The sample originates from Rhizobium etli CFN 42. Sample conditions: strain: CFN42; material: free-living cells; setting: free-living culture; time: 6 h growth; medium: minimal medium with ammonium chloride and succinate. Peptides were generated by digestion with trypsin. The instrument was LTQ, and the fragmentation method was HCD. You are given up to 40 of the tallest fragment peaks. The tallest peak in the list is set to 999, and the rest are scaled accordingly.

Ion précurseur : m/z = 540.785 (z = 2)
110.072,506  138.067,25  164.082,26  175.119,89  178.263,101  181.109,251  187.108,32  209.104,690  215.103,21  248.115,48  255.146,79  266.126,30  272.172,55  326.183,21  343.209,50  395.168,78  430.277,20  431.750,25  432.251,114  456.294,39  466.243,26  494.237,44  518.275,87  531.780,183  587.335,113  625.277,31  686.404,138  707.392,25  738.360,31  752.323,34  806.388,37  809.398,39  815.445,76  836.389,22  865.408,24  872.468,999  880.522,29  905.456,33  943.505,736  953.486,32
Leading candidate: HAGEVMLAPR [0.99]
Mods: none
Molecular formula: C46H77N15O13S
Theoretical neutral mass: 1079.5546 Da
Bonds covered: 9 of 9
From protein: DNA-directed RNA polymerase subunit beta (rpoB, Q2K9M4)
Position in protein: 648-657
Protein's organism: Rhizobium etli
Precursor neutral mass: 1079.555 Da
Order not fixed by the main ion series: none
Explained peaks: 110.072 (imm. H) | 175.119 (y1) | 181.109 (a2) | 209.104 (b2) | 248.115 (b3-H2O) | 255.146 (y2-NH3) | 266.126 (b3) | 272.172 (y2) | 326.183 (y3-NH3) | 343.209 (y3) | 395.168 (b4) | 456.294 (y4) | 466.243 (a5) | 494.237 (b5) | 531.780 (precursor-H2O++) | 587.335 (y5) | 625.277 (b6) | 686.404 (y6) | 738.360 (b7) | 809.398 (b8) | 815.445 (y7) | 872.468 (y8) | 943.505 (y9)